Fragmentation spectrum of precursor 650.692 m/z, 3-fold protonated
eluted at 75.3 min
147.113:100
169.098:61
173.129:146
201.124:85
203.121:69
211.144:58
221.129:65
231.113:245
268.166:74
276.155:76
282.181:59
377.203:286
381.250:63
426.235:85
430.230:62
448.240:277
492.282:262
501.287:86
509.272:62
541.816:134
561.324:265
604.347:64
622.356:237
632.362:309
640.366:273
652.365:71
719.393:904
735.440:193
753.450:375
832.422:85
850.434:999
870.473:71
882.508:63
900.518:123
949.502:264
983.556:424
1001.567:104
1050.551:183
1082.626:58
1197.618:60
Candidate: LPAVGTTIFTVMSALATEK
ID confidence: very high
Other contenders: n/a
Modified residues: none | Formula: C88H148N20O27S | Calculated monoisotopic mass: 1949.0544 Da | Explained intensity: 86% | Cleavages seen: 15 of 18 | From protein: Aspartate/tyrosine/aromatic aminotransferase (H16_A1104, Q0KCM6) | Organism: Cupriavidus necator | Neutral mass: 1949.054 Da | Stretches of unproven order: L1-P2, G5-T7
Peak annotations:
147.113:100 = y1
169.098:61 = internal PA
173.129:146 = internal TV-CO
201.124:85 = internal TV
203.121:69 = ?
211.144:58 = b2
221.129:65 = ?
231.113:245 = ?
268.166:74 = internal PAV
276.155:76 = y2
282.181:59 = b3
377.203:286 = y3
381.250:63 = b4
426.235:85 = internal PAVGT
430.230:62 = y4-H2O
448.240:277 = y4
492.282:262 = ?
501.287:86 = ?
509.272:62 = ?
541.816:134 = ?
561.324:265 = y5
604.347:64 = ?
622.356:237 = b7-H2O
632.362:309 = y6
640.366:273 = b7
652.365:71 = ?
719.393:904 = y7
735.440:193 = b8-H2O
753.450:375 = b8
832.422:85 = y8-H2O
850.434:999 = y8
870.473:71 = y17++
882.508:63 = b9-H2O
900.518:123 = b9
949.502:264 = y9
983.556:424 = b10-H2O
1001.567:104 = b10
1050.551:183 = y10
1082.626:58 = b11-H2O
1197.618:60 = y11

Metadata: Organism of origin: Cupriavidus necator H16. The sample: strain: H16 (DSM 428); genome: GCA_000009285.2; material: whole cells; setting: chemostat steady state; medium: minimal medium, ammonium limitation (fructose carbon source); dilution rate: 0.20 per hour. Enzyme used for proteolysis: trypsin. How were the spectra acquired? On Q Exactive HF, using HCD.